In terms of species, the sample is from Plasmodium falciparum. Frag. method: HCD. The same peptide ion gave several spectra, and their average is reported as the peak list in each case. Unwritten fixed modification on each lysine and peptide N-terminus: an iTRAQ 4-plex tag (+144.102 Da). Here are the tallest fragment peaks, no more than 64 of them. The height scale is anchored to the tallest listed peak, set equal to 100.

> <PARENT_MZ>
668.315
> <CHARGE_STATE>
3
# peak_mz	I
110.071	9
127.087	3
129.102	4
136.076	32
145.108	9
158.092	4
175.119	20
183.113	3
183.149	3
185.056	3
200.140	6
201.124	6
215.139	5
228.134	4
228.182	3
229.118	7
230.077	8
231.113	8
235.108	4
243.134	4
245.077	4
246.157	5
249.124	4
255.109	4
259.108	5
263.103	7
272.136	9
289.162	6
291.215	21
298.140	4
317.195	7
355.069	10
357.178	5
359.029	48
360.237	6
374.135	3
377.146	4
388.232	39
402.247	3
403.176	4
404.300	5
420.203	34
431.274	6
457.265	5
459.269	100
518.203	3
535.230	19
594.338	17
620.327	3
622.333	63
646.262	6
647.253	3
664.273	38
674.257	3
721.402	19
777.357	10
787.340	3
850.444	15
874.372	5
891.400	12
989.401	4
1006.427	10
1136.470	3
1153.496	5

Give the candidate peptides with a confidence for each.
TAAAYVEFDNIEDMNR - 0.99

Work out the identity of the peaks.
imm(Y) = 136.076; cleaved tag = 145.108; y(1)-NH3 = 158.092; y(1) = 175.119; internal NI-CO = 200.140; internal VE-CO = 201.124; internal IE-CO = 215.139; internal NI = 228.134; internal VE = 229.118; internal DN = 230.077; internal AY = 235.108; internal IE = 243.134; internal ED = 245.077; b(1) = 246.157; internal FD = 263.103; y(2)-NH3 = 272.136; y(2) = 289.162; b(2) = 317.195; internal NIE = 357.178; a(3) = 360.237; internal FDN = 377.146; b(3) = 388.232; y(3)-NH3 = 403.176; y(3) = 420.203; a(4) = 431.274; b(4) = 459.269; y(4)-NH3 = 518.203; y(4) = 535.230; a(5) = 594.338; b(5) = 622.333; y(5)-H2O = 646.262; y(5)-NH3 = 647.253; y(5) = 664.273; b(6) = 721.402; y(6) = 777.357; b(7) = 850.444; y(7)-NH3 = 874.372; y(7) = 891.400; y(8)-NH3 = 989.401; y(8) = 1006.427; y(9)-NH3 = 1136.470; y(9) = 1153.496

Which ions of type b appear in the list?
b1, b2, b3, b4, b5, b6 and b7.

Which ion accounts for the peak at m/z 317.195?
At m/z 317.195 the ion is b(2), which denotes the first 2 residues (TA), charge 1+.

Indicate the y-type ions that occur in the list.
y1, y2, y3, y4, y5, y6, y7, y8 and y9.